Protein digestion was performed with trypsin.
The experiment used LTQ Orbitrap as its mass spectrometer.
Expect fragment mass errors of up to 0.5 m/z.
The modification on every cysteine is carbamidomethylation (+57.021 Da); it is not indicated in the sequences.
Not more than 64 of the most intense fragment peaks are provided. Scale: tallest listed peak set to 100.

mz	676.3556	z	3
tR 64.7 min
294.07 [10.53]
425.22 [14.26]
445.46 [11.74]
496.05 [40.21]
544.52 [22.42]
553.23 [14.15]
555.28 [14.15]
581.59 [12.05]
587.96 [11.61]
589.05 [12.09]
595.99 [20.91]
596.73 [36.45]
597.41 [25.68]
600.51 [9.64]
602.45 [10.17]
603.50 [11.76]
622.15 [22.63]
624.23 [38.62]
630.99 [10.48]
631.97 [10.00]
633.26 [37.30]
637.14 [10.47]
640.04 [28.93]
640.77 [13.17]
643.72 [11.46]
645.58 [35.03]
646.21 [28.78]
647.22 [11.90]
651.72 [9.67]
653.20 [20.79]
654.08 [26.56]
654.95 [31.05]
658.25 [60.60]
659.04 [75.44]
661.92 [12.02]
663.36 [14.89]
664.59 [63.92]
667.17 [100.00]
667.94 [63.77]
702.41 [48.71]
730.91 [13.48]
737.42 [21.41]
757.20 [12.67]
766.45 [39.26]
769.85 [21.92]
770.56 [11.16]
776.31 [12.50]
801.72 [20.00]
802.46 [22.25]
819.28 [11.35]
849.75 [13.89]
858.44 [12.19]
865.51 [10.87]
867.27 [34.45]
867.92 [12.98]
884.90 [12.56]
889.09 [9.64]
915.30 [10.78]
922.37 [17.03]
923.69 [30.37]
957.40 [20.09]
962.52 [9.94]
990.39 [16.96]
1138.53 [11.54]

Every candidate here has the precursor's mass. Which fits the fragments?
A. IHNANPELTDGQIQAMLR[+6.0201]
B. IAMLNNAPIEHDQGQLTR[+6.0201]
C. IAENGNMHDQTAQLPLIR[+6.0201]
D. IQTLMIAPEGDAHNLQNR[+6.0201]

Candidate A. Matched ions (b and y): 22 for A, 4 for B, 6 for C and 6 for D.

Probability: 99%
What each peak is: 294.07 is y2 | 425.22 is y3 | 496.05 is y4 or b9^2 | 553.23 is b10^2 | 581.59 is b11^2 | 624.23 is y5 | 645.58 is b12^2 | 702.41 is b13^2 | 737.42 is y6 | 766.45 is b14^2 | 776.31 is b7 | 801.72 is b15^2 | 858.44 is b16-H2O^2 | 865.51 is y7 | 867.27 is b16^2 | 889.09 is y16^2 | 922.37 is y8 | 923.69 is b17^2 | 957.40 is y17^2 | 990.39 is b9 | 1138.53 is y10